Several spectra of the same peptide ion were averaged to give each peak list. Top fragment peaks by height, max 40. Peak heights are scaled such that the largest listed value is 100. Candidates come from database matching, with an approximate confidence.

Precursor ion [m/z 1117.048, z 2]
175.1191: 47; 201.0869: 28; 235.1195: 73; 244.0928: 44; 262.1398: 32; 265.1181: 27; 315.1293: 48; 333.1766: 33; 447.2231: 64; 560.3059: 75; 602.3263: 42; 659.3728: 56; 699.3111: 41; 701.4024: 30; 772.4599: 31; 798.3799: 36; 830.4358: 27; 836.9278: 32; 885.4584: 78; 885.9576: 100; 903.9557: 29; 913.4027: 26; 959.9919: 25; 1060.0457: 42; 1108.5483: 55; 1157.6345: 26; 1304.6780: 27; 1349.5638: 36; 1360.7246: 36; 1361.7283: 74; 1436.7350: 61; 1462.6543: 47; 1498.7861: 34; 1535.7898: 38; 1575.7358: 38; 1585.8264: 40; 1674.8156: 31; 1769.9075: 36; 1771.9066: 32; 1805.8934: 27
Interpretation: DGAALGYSHGFN[+0.9840]IVEVGEQIR [almost certain]
Formula: C98H149N27O33
Monoisotopic mass: 2232.0811 Da
Backbone bonds with an ion: 12 of 20
Protein: Ketol-acid reductoisomerase (NADP(+)) (ilvC, P05793)
Position in protein: 124-144
Organism: Escherichia coli
Order not fixed by the main ion series: D1-A3, G6-Y7, N12-V14, G17-I20
Matched peaks:
175.1191,y1
602.3263,y5
701.4024,y6
830.4358,y7
1157.6345,y10
1304.6780,y11
1361.7283,y12
1498.7861,y13
1585.8264,y14
1805.8934,y16
959.9919,y17^2
244.0928,b3
315.1293,b4
1108.5483,prec-NH3^2

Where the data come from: The sample under study is from Escherichia coli. Fragmentation mode: HCD.